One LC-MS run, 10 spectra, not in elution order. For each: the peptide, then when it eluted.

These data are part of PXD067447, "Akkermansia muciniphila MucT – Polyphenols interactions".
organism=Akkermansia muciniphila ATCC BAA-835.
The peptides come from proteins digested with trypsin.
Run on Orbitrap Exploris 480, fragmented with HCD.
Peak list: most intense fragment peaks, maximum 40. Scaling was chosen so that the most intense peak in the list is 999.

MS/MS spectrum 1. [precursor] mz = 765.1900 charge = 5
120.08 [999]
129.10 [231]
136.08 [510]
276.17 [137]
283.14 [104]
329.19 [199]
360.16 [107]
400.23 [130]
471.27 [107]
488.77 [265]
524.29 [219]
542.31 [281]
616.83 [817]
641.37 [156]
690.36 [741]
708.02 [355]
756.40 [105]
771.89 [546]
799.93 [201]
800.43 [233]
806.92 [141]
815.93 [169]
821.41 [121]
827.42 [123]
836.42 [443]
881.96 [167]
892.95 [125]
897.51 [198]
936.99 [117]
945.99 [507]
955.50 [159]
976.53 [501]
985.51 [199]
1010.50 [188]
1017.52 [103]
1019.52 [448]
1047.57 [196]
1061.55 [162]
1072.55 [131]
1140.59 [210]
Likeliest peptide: MDLVQREISKETVTPYFIEYFGQAPTHVAAAPGR (firm, 99%)
Labelled peaks: immonium F = 120.08, y13++ = 616.83, y14++ = 690.36, y15++ = 771.89, immonium Y = 136.08, b16++ = 945.99, y10 = 976.53, b17++ = 1019.52, y16++ = 836.42, y6 = 542.31, y10++ = 488.77, y11++ = 524.29, b19++ = 1140.59, y3 = 329.19, b8 = 985.51, y11 = 1047.57, b14++ = 815.93, y7 = 641.37, b14-H2O++ = 806.92, b9 = 1072.55, y4 = 400.23, y16-H2O++ = 827.42, b16-H2O++ = 936.99, b3 = 360.16, y5 = 471.27, b13-H2O++ = 756.40
Retention time: 39.3 min

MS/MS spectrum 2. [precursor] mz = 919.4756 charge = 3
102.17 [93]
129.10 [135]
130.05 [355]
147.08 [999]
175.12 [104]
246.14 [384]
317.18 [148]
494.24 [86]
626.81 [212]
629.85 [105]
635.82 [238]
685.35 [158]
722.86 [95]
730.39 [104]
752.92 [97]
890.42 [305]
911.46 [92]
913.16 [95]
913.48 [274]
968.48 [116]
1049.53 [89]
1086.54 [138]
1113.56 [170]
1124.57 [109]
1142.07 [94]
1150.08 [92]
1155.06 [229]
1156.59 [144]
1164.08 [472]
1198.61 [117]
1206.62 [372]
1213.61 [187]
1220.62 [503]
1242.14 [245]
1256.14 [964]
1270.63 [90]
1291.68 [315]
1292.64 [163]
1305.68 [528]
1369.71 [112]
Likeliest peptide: RMSELIGCPVTTVGVGPDREQTIAVQ (firm, 99%)
Labelled peaks: y1 = 147.08, b24++ = 1256.14, b25++ = 1305.68, b23++ = 1220.62, b22++ = 1164.08, y2 = 246.14, y1-NH3 = 130.05, b8 = 890.42, parent-H2O+++ = 913.48, b12-H2O++ = 635.82, b22-H2O++ = 1155.06, y11 = 1213.61, b21++ = 1113.56, y13++ = 685.35, y3 = 317.18, y10 = 1156.59, b10 = 1086.54, y13 = 1369.71, b6 = 730.39, b14++ = 722.86, b12-H2O = 1270.63, b20++ = 1049.53, b9++ = 494.24
Retention time: 31.8 min

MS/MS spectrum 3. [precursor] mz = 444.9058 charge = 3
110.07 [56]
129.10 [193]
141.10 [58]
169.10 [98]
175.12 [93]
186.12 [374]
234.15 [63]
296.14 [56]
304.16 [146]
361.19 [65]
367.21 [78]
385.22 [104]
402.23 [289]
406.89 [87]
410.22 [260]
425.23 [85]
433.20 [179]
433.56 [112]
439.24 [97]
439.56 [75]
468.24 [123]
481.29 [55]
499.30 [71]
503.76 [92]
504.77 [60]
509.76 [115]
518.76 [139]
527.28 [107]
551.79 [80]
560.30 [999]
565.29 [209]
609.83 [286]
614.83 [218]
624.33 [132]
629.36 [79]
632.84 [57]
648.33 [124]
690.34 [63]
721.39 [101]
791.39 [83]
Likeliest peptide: NVLRAMSKEER (firm, 99%)
Labelled peaks: y9++ = 560.30, a2 = 186.12, y10++ = 609.83, y3 = 433.20, y2 = 304.16, y5 = 648.33, y1 = 175.12, y8++ = 503.76, y10+++ = 406.89, y9-NH3++ = 551.79
Retention time: 11.1 min

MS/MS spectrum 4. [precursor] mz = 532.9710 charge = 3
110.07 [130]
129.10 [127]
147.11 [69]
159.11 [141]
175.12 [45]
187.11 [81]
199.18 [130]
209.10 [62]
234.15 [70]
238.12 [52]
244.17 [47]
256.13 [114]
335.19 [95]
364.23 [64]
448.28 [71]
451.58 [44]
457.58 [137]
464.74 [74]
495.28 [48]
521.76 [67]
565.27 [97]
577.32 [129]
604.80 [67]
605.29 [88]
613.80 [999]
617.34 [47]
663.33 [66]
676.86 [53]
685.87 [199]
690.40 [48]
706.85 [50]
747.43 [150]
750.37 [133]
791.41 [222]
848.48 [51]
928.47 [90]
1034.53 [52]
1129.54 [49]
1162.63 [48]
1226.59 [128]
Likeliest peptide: ILHAKDATGLEITSK (firm, 99%)
Labelled peaks: y13++ = 685.87, y7 = 747.43, y13+++ = 457.58, a2 = 199.18, immonium H = 110.07, y5 = 577.32, y1-H2O = 129.10, y3 = 335.19, y4 = 448.28, y2 = 234.15, y1 = 147.11, b3 = 364.23, y13-H2O++ = 676.86, y10 = 1034.53, y8 = 848.48, y6 = 690.40, y11 = 1162.63, y14+++ = 495.28, y12++ = 617.34
Probably mixed in: VSSVPSNHGESIVMR, 3+, precursor 533.60. Ions: y1 = 175.12, b2 = 187.11, y7 = 791.41, y8 = 928.47, y10 = 1129.54, y11 = 1226.59
Retention time: 16.1 min

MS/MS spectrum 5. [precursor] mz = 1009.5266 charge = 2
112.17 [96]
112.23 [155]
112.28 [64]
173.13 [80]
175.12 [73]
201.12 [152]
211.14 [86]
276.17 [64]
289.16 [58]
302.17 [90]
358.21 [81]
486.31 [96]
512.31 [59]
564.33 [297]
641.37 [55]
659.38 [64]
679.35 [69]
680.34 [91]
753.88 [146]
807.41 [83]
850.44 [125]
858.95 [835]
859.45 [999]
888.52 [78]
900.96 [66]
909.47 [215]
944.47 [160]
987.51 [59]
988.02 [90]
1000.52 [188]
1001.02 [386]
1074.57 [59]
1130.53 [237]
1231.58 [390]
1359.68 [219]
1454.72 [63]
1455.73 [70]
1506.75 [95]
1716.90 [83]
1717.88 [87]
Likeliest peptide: SLTPLFKTGEHQDFKNR (firm, 99%)
Labelled peaks: y14++ M+1 = 859.45, y14++ = 858.95, y10 = 1231.58, parent-NH3++ = 1001.02, y4 = 564.33, y9 = 1130.53, y11 = 1359.68, y15++ = 909.47, parent-H2O++ = 1000.52, y7 = 944.47, b2 = 201.12, y12++ = 753.88, y14-NH3++ = 850.44, internal PLFK = 486.31, y12 = 1506.75, y11++ = 680.34, b3 = 302.17, internal PL = 211.14, y14 = 1716.90, y6 = 807.41, internal PLF = 358.21, a2 = 173.13, b8 = 888.52, y1 = 175.12, b13 M+1 = 1455.73, y5 = 679.35, y15-NH3++ = 900.96, b6 = 659.38, internal FK = 276.17, b13 = 1454.72, b5 = 512.31, y2 = 289.16, b6-H2O = 641.37
Retention time: 19.3 min

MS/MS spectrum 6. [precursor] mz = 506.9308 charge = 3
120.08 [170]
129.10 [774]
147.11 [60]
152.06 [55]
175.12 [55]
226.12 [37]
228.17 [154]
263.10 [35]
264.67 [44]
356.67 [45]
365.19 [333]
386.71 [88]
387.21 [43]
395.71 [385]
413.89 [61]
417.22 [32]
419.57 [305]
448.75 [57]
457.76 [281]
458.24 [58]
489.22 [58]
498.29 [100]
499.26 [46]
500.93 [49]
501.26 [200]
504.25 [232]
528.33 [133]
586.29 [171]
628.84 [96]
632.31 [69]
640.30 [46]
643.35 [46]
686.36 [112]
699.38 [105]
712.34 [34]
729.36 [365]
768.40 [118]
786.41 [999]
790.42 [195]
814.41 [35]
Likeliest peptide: FDKRKDPQSQNR (firm, 99%)
Labelled peaks: b6++ = 395.71, y6 = 729.36, y6++ = 365.19, y10+++ = 419.57, y4 = 504.25, parent-NH3+++ = 501.26, b6 = 790.42, immonium F = 120.08, internal DKRK = 528.33, y11++ = 686.36, y10++ = 628.84, b6-H2O++ = 386.71, y5 = 632.31, y1 = 175.12, parent-H2O+++ = 500.93, b8-H2O++ = 499.26, y6-NH3++ = 356.67, internal PQ = 226.12, b2 = 263.10, y6-NH3 = 712.34, y3 = 417.22
Retention time: 6.5 min

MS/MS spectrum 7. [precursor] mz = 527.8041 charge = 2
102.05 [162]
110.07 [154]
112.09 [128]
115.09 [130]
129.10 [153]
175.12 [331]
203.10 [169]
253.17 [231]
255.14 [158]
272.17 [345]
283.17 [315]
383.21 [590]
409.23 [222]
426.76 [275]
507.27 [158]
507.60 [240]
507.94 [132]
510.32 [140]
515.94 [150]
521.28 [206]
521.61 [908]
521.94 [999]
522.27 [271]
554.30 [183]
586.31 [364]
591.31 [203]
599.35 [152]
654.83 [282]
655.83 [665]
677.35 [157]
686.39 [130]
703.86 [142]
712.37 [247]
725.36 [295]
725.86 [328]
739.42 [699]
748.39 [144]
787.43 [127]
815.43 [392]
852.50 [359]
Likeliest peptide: TTIGKELHR (firm, 99%)
Labelled peaks: y6 = 739.42, y7 = 852.50, y1 = 175.12, y7++ = 426.76, y4 = 554.30, b2 = 203.10, immonium E = 102.05, immonium H = 110.07, immonium R-NH3 = 112.09
Probably mixed in: IRESLSEAERHPR, 3+, precursor 527.28. Ions: y2 = 272.17, y3 = 409.23, b5 = 599.35, b6 = 686.39, b7 = 815.43
Retention time: 9.3 min

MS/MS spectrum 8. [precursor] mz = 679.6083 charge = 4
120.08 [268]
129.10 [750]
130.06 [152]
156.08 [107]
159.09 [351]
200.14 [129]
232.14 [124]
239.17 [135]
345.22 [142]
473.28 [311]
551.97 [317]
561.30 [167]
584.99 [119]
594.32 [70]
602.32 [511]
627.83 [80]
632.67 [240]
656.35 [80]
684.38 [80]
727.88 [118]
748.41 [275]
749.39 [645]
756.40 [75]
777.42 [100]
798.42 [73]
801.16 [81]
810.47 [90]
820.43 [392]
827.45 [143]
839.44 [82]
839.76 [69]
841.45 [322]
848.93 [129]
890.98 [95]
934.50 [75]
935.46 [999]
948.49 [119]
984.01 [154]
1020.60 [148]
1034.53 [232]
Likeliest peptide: AKADNPRLMKEIGAWVDAFEQLGR (firm, 99%)
Labelled peaks: y8 = 935.46, y6 = 749.39, y5 = 602.32, y7 = 820.43, immonium W = 159.09, b15++ = 841.45, y4 = 473.28, b14++ = 748.41, immonium F = 120.08, b17+++ = 632.67, y9 = 1034.53, b15+++ = 561.30, b18++ = 984.01, y3 = 345.22, b2 = 200.14, y2 = 232.14, b17++ = 948.49, b16++ = 890.98, b11++ = 627.83, b12++ = 684.38, b18+++ = 656.35, b16+++ = 594.32
Retention time: 50.8 min

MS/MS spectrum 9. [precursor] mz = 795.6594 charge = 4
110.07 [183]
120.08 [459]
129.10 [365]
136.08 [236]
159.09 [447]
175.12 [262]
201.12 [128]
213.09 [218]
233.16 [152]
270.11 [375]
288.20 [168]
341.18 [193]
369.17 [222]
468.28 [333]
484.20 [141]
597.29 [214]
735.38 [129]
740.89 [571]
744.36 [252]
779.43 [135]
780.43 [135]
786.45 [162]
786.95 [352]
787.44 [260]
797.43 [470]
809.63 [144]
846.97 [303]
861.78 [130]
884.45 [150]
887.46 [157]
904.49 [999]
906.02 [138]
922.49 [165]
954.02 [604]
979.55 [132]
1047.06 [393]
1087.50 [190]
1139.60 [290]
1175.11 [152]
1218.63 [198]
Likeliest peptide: DPGVDLFSAGQWVDVIGTSKGKGFQGAMRR (firm, 98%)
Labelled peaks: y17++ = 904.49, y18++ = 954.02, y14++ = 740.89, y15++ = 797.43, immonium F = 120.08, immonium W = 159.09, y19++ = 1047.06, b3 = 270.11, y16++ = 846.97, y21++ = 1139.60, y1 = 175.12, b7 = 744.36, b4 = 369.17, b2 = 213.09, b6 = 597.29, y23++ = 1218.63, a4 = 341.18, b11 = 1087.50, y22++ = 1175.11, b5 = 484.20, y24+++ = 861.78
Retention time: 39.5 min

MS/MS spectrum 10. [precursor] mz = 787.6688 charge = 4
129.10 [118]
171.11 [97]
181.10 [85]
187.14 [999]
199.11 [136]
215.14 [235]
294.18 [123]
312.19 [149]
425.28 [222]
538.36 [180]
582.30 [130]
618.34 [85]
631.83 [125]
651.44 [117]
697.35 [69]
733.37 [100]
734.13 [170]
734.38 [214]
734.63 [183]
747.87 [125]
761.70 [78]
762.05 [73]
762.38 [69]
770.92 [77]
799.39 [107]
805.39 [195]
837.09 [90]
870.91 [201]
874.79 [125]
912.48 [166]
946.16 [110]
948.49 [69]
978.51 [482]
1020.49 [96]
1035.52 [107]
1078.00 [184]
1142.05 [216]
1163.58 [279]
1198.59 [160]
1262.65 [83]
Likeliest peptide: TIPTLLIIKDGEIMDTMVGASSKDAIMQR (firm, 99%)
Labelled peaks: a2 = 187.14, y27+++ = 978.51, y11 = 1163.58, b2 = 215.14, internal IPTL = 425.28, y21++ = 1142.05, y27++++ M+1 = 734.38, y16++ = 870.91, y15++ = 805.39, y20++ = 1078.00, y27++++ M+2 = 734.63, internal PTLLI = 538.36, y27++++ = 734.13, y25+++ = 912.48, y22++ = 1198.59, b3 = 312.19, internal PT = 199.11, y11++ = 582.30, y12++ = 631.83, y14++ = 747.87, y24+++ = 874.79, b3-H2O = 294.18, internal PTLLII = 651.44, y26+++ = 946.16, y22+++ = 799.39, y9 = 1035.52, y6 = 733.37, internal PT-CO = 171.11, y19++ = 1020.49, y23+++ = 837.09, y5 = 618.34, internal PT-H2O = 181.10, y12 = 1262.65, y21+++ = 761.70, y8 = 948.49, y13++ = 697.35
Retention time: 45.2 min